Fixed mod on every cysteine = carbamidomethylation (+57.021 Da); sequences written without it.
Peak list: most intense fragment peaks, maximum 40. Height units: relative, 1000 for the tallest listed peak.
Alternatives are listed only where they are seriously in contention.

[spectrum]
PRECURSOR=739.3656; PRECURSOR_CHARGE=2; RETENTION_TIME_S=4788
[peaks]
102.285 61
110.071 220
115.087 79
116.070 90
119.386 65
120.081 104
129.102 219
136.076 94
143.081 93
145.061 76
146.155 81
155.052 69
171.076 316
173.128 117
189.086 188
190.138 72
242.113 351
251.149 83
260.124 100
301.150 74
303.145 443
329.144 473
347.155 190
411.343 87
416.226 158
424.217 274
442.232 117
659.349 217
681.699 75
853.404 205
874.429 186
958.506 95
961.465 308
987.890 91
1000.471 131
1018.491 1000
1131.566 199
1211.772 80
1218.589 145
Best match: STASLGSSQGSVIHF 0.99
PTMs: none
Precursor mass error: -2.9 ppm
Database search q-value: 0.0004
Protein match: DNA-dependent protein kinase catalytic subunit (PRKDC, P78527)
Residues: 1539-1553
Species: Homo sapiens
Residues whose order the peaks leave open: S1-T2, S8-Q9, G10-V12, H14-F15
Labelled peaks: 110.07 immonium H, 120.08 immonium F, 145.06 GS internal, 171.08 b2-H2O, 189.09 b2, 242.11 b3-H2O, 251.15 IH internal, 260.12 b3, 303.15 y2, 329.14 b4-H2O, 347.16 b4, 416.23 y3, 442.23 b5-H2O, 659.35 y6, 874.43 y8, 961.47 y9, 1000.47 y10-H2O, 1018.49 y10, 1131.57 y11, 1218.59 y12

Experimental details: Source species: Homo sapiens. Conditions of this sample: material: prefrontal cortex, sarkosyl-insoluble filament extract; clinical group: FTLD-TDP type C; extract: sarkosyl-insoluble, chymotrypsin digest; fraction: 5. The protein sample was treated with chymotrypsin for digestion. The spectra come from Q Exactive Plus, and fragmentation was by HCD.